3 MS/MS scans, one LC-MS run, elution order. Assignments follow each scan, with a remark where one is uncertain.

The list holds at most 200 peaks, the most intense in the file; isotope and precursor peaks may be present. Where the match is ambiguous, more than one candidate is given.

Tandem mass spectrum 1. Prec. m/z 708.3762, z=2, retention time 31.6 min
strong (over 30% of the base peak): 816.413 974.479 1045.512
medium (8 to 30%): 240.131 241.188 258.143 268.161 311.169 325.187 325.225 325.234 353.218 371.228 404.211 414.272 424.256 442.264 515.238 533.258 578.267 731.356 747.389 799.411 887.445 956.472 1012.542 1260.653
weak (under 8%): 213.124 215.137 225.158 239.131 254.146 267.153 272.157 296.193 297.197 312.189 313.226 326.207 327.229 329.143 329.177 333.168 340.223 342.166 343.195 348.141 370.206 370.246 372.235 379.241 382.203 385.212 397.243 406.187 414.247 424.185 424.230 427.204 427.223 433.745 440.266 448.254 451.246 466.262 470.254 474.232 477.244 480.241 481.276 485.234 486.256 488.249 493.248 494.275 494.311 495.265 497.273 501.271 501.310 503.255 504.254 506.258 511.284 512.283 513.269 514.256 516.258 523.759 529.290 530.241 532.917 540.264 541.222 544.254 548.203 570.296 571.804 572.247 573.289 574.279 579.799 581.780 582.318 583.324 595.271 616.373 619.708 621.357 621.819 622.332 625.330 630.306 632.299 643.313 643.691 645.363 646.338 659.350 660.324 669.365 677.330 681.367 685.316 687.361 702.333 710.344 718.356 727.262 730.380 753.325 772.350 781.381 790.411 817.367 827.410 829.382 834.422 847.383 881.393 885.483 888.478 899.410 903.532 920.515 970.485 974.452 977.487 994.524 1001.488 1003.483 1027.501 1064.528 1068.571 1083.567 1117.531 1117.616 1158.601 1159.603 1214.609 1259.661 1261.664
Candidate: GVTLASAS(-h2o)TLEAEGK, very likely
Ion assignments:
215.137 → int(TL)
240.131 → b3-H2O
258.143 → b3
329.143 → int(SAS(-h2o)T)
343.195 → int(LASA)
353.218 → b4-H2O
371.228 → b4
372.235 → b4 M+1
404.211 → y4
414.272 → a5
424.256 → b5-H2O
442.264 → b5
511.284 → b6-H2O
514.256 → y11-H2O^2+
515.238 → y5-H2O
529.290 → b6
533.258 → y5
579.799 → y12^2+
582.318 → b7-H2O
621.819 → y13-NH3^2+
646.338 → y6
669.365 → b8
747.389 → y7
816.413 → y8
887.445 → y9
956.472 → y10-H2O
974.479 → y10
994.524 → b11-H2O
1012.542 → b11
1027.501 → y11-H2O
1045.512 → y11
1083.567 → b12
1158.601 → y12
1259.661 → y13

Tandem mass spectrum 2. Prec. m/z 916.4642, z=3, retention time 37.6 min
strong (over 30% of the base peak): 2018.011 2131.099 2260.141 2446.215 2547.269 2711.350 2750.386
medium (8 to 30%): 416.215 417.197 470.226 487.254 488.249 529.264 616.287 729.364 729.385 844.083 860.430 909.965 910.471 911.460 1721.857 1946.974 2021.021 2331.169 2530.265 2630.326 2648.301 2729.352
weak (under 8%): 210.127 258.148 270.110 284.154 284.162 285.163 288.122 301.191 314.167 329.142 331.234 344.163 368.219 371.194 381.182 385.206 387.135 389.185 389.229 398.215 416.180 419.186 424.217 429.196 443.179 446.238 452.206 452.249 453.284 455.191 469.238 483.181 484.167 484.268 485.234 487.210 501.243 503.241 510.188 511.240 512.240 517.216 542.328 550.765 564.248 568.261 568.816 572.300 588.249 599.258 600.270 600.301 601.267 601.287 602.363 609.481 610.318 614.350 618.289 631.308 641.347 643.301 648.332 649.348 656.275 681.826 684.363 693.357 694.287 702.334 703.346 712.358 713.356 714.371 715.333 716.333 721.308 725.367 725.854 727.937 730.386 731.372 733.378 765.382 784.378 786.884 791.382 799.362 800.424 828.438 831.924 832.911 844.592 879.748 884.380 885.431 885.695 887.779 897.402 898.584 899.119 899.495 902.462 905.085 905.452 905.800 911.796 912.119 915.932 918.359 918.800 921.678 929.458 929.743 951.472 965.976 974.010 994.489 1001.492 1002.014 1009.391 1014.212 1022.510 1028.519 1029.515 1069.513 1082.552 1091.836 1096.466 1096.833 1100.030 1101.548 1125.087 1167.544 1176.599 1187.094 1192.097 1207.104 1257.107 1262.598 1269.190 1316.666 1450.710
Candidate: VTTNAEIAQVGTISANGDKEVGEMIAK with an M+1 precursor, likely or VTTNAEIAQ(deam)VGTISANGDKEVGEMIAK, long shot
Ion assignments under the best match:
284.162 → b3-H2O
314.167 → int(AEI)
331.234 → y3
385.206 → int(AEIA)
416.180 → int(TNAE)
416.215 → b4
469.238 → b5-H2O
470.226 → b5-NH3
487.254 → b5
599.258 → b6-NH3
616.287 → b6
631.308 → y6-NH3
648.332 → y6
712.358 → b7-NH3
713.356 → b7-NH3 M+1
716.333 → y14-NH3^2+
729.385 → b7
730.386 → b7 M+1
800.424 → b8
831.924 → y16^2+
860.430 → y17^2+
909.965 → y18^2+
910.471 → y18^2+ M+1
911.460 → b9-NH3
974.010 → y19^2+
1101.548 → y10-H2O
1176.599 → y11
1946.974 → y19
2018.011 → y20
2131.099 → y21
2260.141 → y22
2331.169 → y23
2630.326 → y26-NH3

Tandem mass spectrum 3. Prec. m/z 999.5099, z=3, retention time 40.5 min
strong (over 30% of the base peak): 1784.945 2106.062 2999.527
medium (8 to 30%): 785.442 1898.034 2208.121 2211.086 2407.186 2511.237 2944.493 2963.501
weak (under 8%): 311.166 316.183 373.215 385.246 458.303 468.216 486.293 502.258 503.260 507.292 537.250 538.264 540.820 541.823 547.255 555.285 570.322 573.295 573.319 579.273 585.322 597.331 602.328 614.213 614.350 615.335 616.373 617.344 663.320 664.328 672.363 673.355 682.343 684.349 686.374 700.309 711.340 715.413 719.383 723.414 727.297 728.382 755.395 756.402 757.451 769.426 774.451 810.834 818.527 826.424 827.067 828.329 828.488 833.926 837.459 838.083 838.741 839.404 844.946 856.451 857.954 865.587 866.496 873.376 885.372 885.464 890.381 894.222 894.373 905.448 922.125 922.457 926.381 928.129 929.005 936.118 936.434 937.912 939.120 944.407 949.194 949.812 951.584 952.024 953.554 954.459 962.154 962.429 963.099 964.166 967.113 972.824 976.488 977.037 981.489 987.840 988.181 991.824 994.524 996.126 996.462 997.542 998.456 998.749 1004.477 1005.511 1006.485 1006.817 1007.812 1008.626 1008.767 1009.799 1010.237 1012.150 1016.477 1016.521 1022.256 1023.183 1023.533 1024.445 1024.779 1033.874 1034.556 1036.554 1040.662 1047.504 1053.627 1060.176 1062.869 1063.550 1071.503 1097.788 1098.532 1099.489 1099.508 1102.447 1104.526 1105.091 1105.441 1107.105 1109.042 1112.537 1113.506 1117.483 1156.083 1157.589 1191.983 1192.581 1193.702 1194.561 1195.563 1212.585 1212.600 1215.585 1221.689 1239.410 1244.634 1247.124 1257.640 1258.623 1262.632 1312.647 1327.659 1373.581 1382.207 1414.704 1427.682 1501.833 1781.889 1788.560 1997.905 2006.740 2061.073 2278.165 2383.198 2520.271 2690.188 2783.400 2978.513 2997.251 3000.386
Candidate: LTTGIEAVC(triox)YIPGEGHNLQEHSVVLIR, toss-up
Ion assignments:
316.183 → b3
373.215 → b4
486.293 → b5
540.820 → y9^2+
597.331 → b6-H2O
615.335 → b6
686.374 → b7
757.451 → a8
785.442 → b8
928.129 → y25^3+
936.434 → b9
1071.503 → a10
1099.489 → b10
1156.083 → y20^2+
1193.702 → y10
1194.561 → b11-H2O
1195.563 → b11-H2O M+1
1212.585 → b11
1247.124 → y22-H2O^2+
1312.647 → y23^2+
1501.833 → y13
1784.945 → y16
1898.034 → y17
2061.073 → y18
2511.237 → y22

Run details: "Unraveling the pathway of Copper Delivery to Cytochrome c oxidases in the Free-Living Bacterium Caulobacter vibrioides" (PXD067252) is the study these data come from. Organism of origin: Caulobacter vibrioides NA1000. Sample details: strain: NA1000; material: whole cells. Protease for the digest: trypsin. The peptides were measured on timsTOF Pro.